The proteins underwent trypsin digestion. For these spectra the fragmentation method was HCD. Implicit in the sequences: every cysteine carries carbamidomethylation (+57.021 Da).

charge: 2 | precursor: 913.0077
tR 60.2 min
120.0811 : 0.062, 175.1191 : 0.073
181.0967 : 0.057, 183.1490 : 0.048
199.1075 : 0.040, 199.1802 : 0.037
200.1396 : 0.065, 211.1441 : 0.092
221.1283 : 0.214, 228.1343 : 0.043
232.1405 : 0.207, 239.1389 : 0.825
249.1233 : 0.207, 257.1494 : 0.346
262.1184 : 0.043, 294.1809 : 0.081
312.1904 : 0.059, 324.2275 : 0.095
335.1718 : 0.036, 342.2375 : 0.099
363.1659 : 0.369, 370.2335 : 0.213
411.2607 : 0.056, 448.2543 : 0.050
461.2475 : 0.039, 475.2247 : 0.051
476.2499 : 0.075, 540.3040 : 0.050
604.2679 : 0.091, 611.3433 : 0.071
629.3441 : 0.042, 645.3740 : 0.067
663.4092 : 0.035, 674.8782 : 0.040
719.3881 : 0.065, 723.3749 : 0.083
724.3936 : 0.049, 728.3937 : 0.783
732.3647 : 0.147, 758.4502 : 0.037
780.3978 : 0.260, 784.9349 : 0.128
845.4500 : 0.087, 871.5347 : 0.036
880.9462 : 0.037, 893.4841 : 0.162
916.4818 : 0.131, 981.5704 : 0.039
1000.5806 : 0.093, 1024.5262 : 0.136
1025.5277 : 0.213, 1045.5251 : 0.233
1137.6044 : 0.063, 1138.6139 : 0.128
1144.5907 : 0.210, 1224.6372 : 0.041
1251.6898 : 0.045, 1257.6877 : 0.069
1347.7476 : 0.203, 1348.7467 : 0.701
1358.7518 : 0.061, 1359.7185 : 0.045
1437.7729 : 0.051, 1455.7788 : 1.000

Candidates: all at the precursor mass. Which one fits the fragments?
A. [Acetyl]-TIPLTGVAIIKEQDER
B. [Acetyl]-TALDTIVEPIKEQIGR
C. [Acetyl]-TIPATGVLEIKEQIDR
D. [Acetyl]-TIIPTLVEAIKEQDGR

The answer is D, [Acetyl]-TIIPTLVEAIKEQDGR. How many b and y ions does each candidate match? 6 for A, 2 for B, 3 for C and 16 for D.

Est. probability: 99%
Matched peaks: 1455.7788 y13 | 239.1389 b2-H2O | 728.3937 y13^2+ | 257.1494 b2 | 1045.5251 y9 | 370.2335 b3 | 1144.5907 y10 | 232.1405 y2 | 732.3647 y6 | 916.4818 y8 | 784.9349 y14^2+ | 342.2375 a3 | 324.2275 internal-IIP | 211.1441 internal-IP | 604.2679 y5 | 845.4500 y7 | 294.1809 internal-IPT-H2O | 175.1191 y1 | 611.3433 internal-PTLVEA | 1257.6877 y11 | 719.3881 y13-H2O^2+ | 312.1904 internal-IPT | 181.0967 internal-PT-H2O | 411.2607 internal-PTLV | 475.2247 y4 | 1437.7729 y13-H2O | 540.3040 internal-PTLVE | 183.1490 internal-IP-CO | 629.3441 y11^2+ | 199.1075 internal-PT | 663.4092 b6-H2O